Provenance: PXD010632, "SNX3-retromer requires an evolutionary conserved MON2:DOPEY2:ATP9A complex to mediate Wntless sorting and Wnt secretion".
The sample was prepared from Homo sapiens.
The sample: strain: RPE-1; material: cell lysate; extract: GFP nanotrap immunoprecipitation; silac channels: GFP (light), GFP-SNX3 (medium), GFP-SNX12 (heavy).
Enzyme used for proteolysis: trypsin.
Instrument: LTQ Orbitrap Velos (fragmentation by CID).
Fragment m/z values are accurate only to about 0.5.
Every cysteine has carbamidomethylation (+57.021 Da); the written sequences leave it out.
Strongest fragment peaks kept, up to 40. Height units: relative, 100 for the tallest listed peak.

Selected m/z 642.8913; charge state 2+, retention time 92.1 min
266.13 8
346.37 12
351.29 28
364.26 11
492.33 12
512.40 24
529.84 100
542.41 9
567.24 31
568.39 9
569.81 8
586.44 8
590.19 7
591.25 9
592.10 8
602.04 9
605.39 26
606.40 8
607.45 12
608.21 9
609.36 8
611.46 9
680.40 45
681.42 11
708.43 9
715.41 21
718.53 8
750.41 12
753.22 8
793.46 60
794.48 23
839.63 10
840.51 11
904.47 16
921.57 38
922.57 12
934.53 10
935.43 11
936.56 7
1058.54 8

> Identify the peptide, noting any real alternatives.
LIHQLLTDIGR[Label:13C(6)]
Confidence in the match: 99%

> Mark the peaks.
351.29: y3 +IGR[Label:13C(6)]
567.24: y5 +TD
680.40: y6 +L
793.46: y7 +L
921.57: y8 +Q
1058.54: y9 +H
529.84: y9++
586.44: y10++ +I
364.26: b3 +LIH
492.33: b4 +Q
605.39: b5 +L
718.53: b6 +L
934.53: b8 +TD
346.37: b3-H2O
568.39: y5 13C
606.40: b5 13C
681.42: y6 13C
794.48: y7 13C
922.57: y8 13C

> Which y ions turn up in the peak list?
y3, y5, y6, y7, y8, y9 and y10.

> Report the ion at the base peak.
The ion at m/z 529.84 is y9++, corresponding to the last 9 residues (HQLLTDIGR), charge 2+.

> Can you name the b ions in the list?
b3, b4, b5, b6 and b8.

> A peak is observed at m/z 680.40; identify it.
The peak at m/z 680.40 belongs to y6, i.e. the last 6 residues (LTDIGR), charge 1+.